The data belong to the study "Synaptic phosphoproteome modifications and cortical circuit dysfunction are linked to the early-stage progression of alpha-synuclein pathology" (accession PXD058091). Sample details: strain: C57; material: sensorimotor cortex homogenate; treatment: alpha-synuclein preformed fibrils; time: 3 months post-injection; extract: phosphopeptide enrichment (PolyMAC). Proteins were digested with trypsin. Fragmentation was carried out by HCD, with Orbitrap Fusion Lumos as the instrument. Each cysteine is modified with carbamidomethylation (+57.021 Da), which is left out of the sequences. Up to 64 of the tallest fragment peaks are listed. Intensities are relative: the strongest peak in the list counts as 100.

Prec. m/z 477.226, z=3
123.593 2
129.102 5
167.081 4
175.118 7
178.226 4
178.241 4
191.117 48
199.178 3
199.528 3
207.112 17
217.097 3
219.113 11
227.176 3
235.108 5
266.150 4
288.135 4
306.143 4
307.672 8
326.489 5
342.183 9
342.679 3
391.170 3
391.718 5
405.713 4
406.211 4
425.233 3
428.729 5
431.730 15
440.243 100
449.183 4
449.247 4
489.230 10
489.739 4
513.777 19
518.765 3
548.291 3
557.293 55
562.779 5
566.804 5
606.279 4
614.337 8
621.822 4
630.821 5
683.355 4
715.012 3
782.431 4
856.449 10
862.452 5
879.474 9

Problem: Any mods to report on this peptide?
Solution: Yes. Mods: phosphorylation on S7.

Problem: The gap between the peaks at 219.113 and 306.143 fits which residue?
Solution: gap=87.030; residue=serine (S); residue mass=87.032

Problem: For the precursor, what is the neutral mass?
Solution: Evaluating 3 × (m/z − 1.00728) gives 1428.656 Da.

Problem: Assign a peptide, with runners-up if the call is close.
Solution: AFSFPVS(ph)PERGR
Chance of being right: 0.99

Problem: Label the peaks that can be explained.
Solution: 175.12 y1, 614.34 y5, 307.67 y5²⁺, 391.17 y6²⁺, 489.23 y8²⁺, 606.28 y10²⁺, 219.11 b2, 306.14 b3, 683.36 y6-H3PO4, 342.18 y6-H3PO4²⁺, 782.43 y7-H3PO4, 391.72 y7-H3PO4²⁺, 879.47 y8-H3PO4, 440.24 y8-H3PO4²⁺, 513.78 y9-H3PO4²⁺, 557.29 y10-H3PO4²⁺, 630.82 y11-H3PO4²⁺, 288.14 b3-H2O, 191.12 a2, 207.11 int FS-CO, 217.10 int FS-H2O, 235.11 int FS

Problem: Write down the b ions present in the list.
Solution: b2 and b3.